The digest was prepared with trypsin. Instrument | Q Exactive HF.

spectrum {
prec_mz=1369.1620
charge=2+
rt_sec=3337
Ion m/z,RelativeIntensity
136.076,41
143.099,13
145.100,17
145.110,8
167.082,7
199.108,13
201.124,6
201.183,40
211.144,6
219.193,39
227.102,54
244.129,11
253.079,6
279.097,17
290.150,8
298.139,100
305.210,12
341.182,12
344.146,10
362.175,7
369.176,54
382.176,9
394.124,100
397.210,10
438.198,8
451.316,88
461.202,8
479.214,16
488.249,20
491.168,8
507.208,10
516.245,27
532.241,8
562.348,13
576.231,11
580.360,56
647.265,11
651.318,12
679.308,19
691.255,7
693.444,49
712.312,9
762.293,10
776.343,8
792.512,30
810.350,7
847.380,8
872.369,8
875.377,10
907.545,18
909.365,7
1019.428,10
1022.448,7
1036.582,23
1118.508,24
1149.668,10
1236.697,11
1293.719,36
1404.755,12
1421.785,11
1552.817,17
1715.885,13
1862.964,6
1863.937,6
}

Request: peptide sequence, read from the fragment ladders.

The precursor has m/z 1369.1620 and charge 2+, which gives a neutral mass of 2736.309 Da.

Starting from water plus a proton (19.018), the y series reads from the C-terminus:
y1 451.316: +432.298 = K(+304.21)
y2 580.360: +129.044 = E
y3 693.444: +113.084 = L/I
y4 792.512: +99.068 = V
y5 907.545: +115.033 = D
y6 1036.582: +129.037 = E
y7 1149.668: +113.086 = L/I
y8 1236.697: +87.029 = S
y9 1293.719: +57.022 = G
y10 1421.785: +128.066 = Q
y11 1552.817: +131.032 = M
y12 1715.885: +163.068 = Y
y13 1862.964: +147.079 = F
Last y ion to whole peptide (MH+): 874.35 = residues left unassigned

b series, reading in from the N-terminus, initial value a proton (1.007):
b2 279.097: +278.090 = a mass that would fit D + Y, or F + M, or M + M(+15.99)
b3 394.124: +115.027 = D
b4 507.208: +113.084 = L/I
b 875.377: +368.169 = residues left unassigned
b 1022.448: +147.071 = F

These singly charged ions give only part of the sequence: <gap 278.090>DL<gap 368.169>FYMQGSLEDVLEK(itraq8). L stands for leucine or isoleucine, which have the same mass.

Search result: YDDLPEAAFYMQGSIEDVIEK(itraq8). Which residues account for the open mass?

Gap 278.090 -> YD (278.090)
Gap 368.169 -> PEAA (368.170)
Calculated mass 2736.315 Da; observed 2736.309 Da.

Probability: 0.99
Annotated peaks: 136.08 Y immonium, 199.11 internal-PE-CO, 201.12 internal-SI, 211.14 internal-LP, 227.10 internal-PE, 279.10 b2, 290.15 internal-AAF, 298.14 internal-PEA, 305.21 whole tag, 344.15 internal-DDL, 369.18 internal-PEAA, 382.18 internal-AFY, 394.12 b3, 451.32 y1, 479.21 a4, 507.21 b4, 516.25 internal-PEAAF, 562.35 y2-H2O, 580.36 y2, 679.31 internal-PEAAFY, 693.44 y3, 792.51 y4, 847.38 a8, 875.38 b8, 907.55 y5, 1022.45 b9, 1036.58 y6, 1149.67 y7, 1236.70 y8, 1293.72 y9, 1404.76 y10-NH3, 1421.79 y10, 1552.82 y11, 1715.89 y12, 1862.96 y13